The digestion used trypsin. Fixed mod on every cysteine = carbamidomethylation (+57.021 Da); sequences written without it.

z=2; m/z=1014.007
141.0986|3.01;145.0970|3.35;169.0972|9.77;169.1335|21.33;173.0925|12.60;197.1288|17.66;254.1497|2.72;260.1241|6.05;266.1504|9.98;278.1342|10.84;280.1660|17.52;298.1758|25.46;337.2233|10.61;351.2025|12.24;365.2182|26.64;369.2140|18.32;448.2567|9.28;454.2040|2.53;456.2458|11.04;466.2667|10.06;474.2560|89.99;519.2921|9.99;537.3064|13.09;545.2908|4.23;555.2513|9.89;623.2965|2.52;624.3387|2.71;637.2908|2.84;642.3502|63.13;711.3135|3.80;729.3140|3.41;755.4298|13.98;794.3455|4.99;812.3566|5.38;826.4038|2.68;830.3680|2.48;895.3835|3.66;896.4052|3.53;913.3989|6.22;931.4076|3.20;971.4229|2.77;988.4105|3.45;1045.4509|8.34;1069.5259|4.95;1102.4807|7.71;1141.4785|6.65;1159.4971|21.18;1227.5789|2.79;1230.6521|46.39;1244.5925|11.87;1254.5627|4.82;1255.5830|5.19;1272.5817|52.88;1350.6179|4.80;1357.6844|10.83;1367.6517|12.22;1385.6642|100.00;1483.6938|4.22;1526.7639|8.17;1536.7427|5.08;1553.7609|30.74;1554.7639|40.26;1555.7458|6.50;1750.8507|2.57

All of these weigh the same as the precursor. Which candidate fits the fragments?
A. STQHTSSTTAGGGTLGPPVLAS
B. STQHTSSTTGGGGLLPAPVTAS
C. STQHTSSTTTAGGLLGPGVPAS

B
b and y ions matched to peaks: 5 for A, 16 for B and 5 for C.

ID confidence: 0.99
Identified fragments: 145.10 [int TA-CO], 169.10 [int PA], 169.13 [int PV-CO], 173.09 [int TA], 197.13 [int PV], 260.12 [y3-H2O+], 266.15 [int PAP], 278.13 [y3+], 280.17 [int PVT-H2O], 298.18 [int PVT], 365.22 [int PAPV], 369.21 [int APVT], 454.20 [b4+], 456.25 [y5-H2O+], 466.27 [int PAPVT], 474.26 [y5+], 537.31 [int PAPVTA], 545.29 [y6+], 555.25 [b5+], 624.34 [y7-H2O+], 642.35 [y7+], 711.31 [b7-H2O+], 729.31 [b7+], 755.43 [y8+], 812.36 [b8-H2O+], 830.37 [b8+], 913.40 [b9-H2O+], 931.41 [b9+], 1045.45 [b11+], 1102.48 [b12+], 1141.48 [b13-H2O+], 1159.50 [b13+], 1244.59 [a14+], 1254.56 [b14-H2O+], 1272.58 [b14+], 1367.65 [b15-H2O+], 1385.66 [b15+], 1536.74 [b17-NH3+], 1553.76 [b17+], 1554.76 [b17+ iso1]